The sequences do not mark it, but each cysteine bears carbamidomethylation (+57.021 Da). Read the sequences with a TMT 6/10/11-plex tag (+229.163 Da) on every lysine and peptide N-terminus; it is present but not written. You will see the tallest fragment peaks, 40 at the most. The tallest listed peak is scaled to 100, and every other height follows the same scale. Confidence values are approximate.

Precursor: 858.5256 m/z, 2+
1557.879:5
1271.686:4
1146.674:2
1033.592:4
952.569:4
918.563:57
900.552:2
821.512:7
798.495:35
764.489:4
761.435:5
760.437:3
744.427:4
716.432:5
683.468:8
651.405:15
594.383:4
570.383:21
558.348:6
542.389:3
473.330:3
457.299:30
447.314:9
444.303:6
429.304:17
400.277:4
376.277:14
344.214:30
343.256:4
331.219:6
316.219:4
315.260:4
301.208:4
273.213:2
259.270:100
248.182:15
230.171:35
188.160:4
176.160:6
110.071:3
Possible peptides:
1) NIILDPGIGFAK	0.99
Formula: C75[13C]8H136N16[15N]2O20; Theoretical neutral mass: 1715.0387 Da; Precursor error: -1.2 ppm; Explained intensity: 61%; Backbone bonds with an ion: 11 of 11; Protein match: Dihydropteroate synthase (sul, P28822); Protein positions: 185-196; Neutral mass: 1715.037 Da; Stretches of unproven order: none
Peaks accounted for: 230.171: whole tag; 316.219: a1; 344.214: b1; 376.277: y1; 429.304: a2; 447.314: y2; 457.299: b2; 542.389: a3; 570.383: b3; 594.383: y3; 651.405: y4; 683.468: b4; 764.489: y5; 798.495: b5; 821.512: y6; 918.563: y7; 952.569: b7; 1033.592: y8; 1146.674: y9

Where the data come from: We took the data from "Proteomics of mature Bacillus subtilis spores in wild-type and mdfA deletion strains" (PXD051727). Sample source (organism): Bacillus subtilis PY79. Sample conditions: strain: PY79; material: mature spores; extract: high pH reversed-phase peptide fraction; fraction: 7. Digestion enzyme: trypsin. Instrument = Orbitrap Fusion.